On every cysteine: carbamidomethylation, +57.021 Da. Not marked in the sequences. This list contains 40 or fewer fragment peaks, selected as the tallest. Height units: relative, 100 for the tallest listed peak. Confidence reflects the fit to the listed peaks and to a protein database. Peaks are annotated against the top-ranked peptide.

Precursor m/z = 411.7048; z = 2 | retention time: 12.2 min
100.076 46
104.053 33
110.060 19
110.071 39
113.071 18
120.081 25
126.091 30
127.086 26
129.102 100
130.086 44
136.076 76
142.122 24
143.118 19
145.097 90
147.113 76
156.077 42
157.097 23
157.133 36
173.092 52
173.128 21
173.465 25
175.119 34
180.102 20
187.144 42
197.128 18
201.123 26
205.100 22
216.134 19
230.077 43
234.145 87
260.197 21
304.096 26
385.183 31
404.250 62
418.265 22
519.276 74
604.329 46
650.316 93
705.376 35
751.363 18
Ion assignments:
M immonium	104.053
y(1)-H2O	129.102
y(1)-NH3	130.086
a(2)	145.097
y(1)	147.113
b(2)	173.092
int. LS-CO	173.128
int. LS	201.123
y(2)-H2O	216.134
y(2)	234.145
int. MDG	304.096
y(4)	404.250
y(5)	519.276
y(6)	650.316
y(7)	751.363
Best match: ATMDGLSK
P(correct): 0.99
Modified residues: none
Molecular formula: C33H59N9O13S
Error: -0.3 ppm
Matched intensity: 51%
Backbone bonds with an ion: 6 of 7
Neutral mass: 821.395 Da

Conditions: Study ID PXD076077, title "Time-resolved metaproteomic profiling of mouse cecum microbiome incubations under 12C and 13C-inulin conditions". The protein sample was treated with trypsin for digestion. Fragment spectra were generated by HCD and measured on Orbitrap Fusion.